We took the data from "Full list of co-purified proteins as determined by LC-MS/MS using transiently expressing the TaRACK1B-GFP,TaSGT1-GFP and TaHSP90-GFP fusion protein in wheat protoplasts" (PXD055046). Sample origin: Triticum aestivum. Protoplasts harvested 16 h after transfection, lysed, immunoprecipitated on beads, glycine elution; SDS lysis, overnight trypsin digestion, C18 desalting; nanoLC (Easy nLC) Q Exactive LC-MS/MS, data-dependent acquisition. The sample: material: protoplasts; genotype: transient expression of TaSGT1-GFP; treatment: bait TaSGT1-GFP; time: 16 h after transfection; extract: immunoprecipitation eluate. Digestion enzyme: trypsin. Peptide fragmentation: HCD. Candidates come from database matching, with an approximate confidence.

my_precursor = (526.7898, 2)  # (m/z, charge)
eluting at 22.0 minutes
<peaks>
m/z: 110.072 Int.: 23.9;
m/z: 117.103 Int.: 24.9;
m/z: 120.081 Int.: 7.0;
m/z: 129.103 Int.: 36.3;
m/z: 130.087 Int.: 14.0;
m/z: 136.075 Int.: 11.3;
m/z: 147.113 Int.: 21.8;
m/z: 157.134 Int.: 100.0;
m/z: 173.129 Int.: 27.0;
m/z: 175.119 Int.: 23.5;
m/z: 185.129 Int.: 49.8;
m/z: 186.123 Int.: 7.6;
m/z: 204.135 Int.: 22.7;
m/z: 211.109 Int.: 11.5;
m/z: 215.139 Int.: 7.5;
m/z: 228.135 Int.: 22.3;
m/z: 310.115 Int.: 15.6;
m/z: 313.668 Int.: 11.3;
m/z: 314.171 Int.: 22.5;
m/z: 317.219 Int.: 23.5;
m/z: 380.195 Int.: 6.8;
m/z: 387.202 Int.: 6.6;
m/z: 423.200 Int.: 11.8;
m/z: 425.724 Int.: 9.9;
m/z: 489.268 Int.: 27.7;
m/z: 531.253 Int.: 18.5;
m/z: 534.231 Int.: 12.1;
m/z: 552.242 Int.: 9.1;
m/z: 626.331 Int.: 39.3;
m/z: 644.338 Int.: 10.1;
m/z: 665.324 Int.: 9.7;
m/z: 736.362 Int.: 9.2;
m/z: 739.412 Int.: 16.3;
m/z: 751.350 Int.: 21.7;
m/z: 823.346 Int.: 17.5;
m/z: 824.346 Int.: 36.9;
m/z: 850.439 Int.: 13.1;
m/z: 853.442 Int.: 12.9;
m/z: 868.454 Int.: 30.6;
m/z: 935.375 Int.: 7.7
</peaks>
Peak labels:
y1	147.113
y2	204.135
y3	317.219
y5	489.268
y6	626.331
y6++	313.668
y7	739.412
y8	868.454
b2	185.129
b3	314.171
b7	736.362
y1-H2O	129.103
y1-NH3	130.087
y2-H2O	186.123
y8-H2O	850.439
y8-H2O++	425.724
a2	157.134
internal HGD	310.115
internal ELH	380.195
internal LHGD	423.200
imm. H	110.072
Potential peptides:
- AIELHGDLGK: 0.99
Error: -1.1 ppm | Explained intensity: 63% | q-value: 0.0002